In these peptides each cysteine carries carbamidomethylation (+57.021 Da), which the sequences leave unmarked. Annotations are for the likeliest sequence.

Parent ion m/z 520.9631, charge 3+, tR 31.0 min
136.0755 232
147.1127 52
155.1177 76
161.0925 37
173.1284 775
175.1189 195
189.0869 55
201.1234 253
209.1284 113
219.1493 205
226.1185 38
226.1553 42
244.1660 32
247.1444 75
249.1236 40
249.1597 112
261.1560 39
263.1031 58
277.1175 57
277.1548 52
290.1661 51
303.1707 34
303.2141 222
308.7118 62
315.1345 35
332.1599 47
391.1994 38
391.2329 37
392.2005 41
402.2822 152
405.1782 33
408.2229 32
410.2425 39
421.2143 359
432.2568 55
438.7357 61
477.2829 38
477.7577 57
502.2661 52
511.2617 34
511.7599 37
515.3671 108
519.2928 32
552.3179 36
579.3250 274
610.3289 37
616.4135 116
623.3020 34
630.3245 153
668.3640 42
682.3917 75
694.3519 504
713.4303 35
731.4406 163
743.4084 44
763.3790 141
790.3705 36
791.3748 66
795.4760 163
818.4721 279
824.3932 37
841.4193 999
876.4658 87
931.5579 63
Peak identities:
y_1 +R: 175.12
y_2 +K: 303.21
y_3 +V: 402.28
y_4 +L: 515.37
y_5 +T: 616.41
y_5(2+): 308.71
y_6 +D: 731.44
y_7 +S: 818.47
y_8 +L: 931.56
y_11(2+) +FEQ: 668.36
b_2 +(+26)-AK: 226.16
b_4 +FE: 502.27
b_5 +Q: 630.32
b_6 +L: 743.41
y_6-H2O: 713.43
b_2-NH3: 209.13
internal FEQ: 405.18
Peptide call: (+26)-AKFEQLSDTLVKR - 85%; something unlisted - 15%
Mass error: +0.2 ppm; Explained intensity: 25%; Cleavages seen: 10 of 12; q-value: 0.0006; Protein: Chaperone protein DnaK (dnaK, A5FGL1)

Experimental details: This sample is of Flavobacterium johnsoniae UW101 origin. The study characterises the O-glycoproteome of the gliding Bacteroidota bacterium Flavobacterium johnsoniae, identifying glycosylation sites and the major glycan structure. Cells were fractionated into membrane (cell envelope), soluble and culture fluid fractions. Each fraction was separated by SDS-PAGE into 12 bands and analysed. Sample conditions: strain: UW101; extract: SDS-PAGE gel bands, trypsin digest. Protein cleavage by trypsin. Acquisition was done on Orbitrap Fusion Lumos.